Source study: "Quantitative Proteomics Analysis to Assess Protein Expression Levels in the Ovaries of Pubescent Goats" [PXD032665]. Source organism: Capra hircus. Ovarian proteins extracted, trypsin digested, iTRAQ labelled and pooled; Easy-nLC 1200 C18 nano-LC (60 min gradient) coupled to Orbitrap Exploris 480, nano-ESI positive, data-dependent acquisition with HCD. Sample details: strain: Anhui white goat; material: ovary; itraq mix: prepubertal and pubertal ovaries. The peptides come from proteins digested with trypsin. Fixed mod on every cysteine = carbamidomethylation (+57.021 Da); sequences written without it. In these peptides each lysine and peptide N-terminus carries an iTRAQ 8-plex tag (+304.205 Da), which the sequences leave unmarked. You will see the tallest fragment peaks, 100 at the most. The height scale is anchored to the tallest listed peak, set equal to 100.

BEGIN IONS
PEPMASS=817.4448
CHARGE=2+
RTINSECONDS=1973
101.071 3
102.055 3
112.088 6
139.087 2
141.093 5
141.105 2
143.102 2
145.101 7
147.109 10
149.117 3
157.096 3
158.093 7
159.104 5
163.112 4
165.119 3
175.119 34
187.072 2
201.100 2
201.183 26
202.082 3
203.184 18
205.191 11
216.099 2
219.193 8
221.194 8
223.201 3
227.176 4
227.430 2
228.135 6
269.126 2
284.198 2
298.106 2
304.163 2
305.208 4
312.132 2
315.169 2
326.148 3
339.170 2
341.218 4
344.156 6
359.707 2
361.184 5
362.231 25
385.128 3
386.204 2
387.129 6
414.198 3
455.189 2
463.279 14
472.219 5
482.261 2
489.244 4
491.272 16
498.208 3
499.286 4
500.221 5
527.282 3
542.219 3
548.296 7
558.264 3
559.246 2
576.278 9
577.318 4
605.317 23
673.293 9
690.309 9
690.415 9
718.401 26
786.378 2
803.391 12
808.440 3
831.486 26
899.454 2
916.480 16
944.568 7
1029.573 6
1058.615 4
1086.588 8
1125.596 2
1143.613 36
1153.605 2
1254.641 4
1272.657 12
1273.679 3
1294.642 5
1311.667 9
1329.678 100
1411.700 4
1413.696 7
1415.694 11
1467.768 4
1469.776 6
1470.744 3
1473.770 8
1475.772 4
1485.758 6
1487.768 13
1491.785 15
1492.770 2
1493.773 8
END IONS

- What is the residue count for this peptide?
  Peptide length = 13 residues.

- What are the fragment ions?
  175.12 y1+ +R, 304.16 y2+ +E, 361.18 y3+ +G, 489.24 y4+ +Q, 576.28 y5+ +S, 690.31 y6+ +N, 803.39 y7+ +I, 916.48 y8+ +L, 1029.57 y9+ +I, 1086.59 y10+ +G, 1143.61 y11+ +G, 1272.66 y12+ +E, 362.23 b1+ +G, 491.27 b2+ +E, 548.30 b3+ +G, 605.32 b4+ +G, 718.40 b5+ +I, 831.49 b6+ +L, 944.57 b7+ +I, 1058.62 b8+ +N, 158.09 y1-NH3+, 344.16 y3-NH3+, 472.22 y4-NH3+, 558.26 y5-H2O+, 559.25 y5-NH3+, 673.29 y6-NH3+, 786.38 y7-NH3+, 899.45 y8-NH3+, 1125.60 y11-H2O+, 1254.64 y12-H2O+, 463.28 a2+, 808.44 parent-H2O++, 187.07 int(EG), 202.08 int(NS), 216.10 int(SQ), 227.18 int(IL), 228.14 int(IN), 284.20 int(GIL), 341.22 int(LIN), 101.07 imm(Q), 102.06 imm(E), 112.09 imm(R-NH3)

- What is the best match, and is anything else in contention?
  GEGGILINSQGER 99%